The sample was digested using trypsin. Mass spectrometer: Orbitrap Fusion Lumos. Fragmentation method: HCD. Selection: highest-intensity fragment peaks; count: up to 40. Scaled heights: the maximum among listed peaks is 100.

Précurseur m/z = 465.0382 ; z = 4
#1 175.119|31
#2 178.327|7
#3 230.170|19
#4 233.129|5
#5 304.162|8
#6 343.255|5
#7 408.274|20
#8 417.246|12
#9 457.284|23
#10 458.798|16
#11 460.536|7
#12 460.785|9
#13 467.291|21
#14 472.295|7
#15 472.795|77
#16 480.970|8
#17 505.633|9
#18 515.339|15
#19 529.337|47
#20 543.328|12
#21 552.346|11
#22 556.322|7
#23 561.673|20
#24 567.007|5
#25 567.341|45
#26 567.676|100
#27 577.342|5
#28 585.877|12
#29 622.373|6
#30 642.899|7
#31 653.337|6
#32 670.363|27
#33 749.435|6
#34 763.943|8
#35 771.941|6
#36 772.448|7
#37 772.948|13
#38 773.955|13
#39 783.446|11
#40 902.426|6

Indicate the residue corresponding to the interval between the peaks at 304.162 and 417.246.
The two peaks differ by 113.084; this matches leucine or isoleucine (L/I), residue mass 113.084.

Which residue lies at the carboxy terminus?
R, arginine.

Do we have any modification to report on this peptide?
Yes, it has a TMT 6/10/11-plex tag on the N-terminus and a TMT 6/10/11-plex tag on K3.

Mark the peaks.
175.119 y1; 304.162 y2; 417.246 y3; 457.284 y7²⁺; 467.291 y9³⁺; 505.633 y10³⁺; 343.255 b1; 408.274 b3²⁺; 472.795 b4²⁺; 529.337 b5²⁺; 585.877 b6²⁺; 642.899 b7²⁺; 480.970 b8³⁺; 556.322 y4-NH3; 670.363 y5-NH3; 783.446 y6-NH3; 749.435 y10-NH3²⁺; 460.536 p-H2O⁴⁺; 460.785 p-NH3⁴⁺; 230.170 whole tag

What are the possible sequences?
(tmt)-IDK(tmt)ELINRIER
Reliability: 99%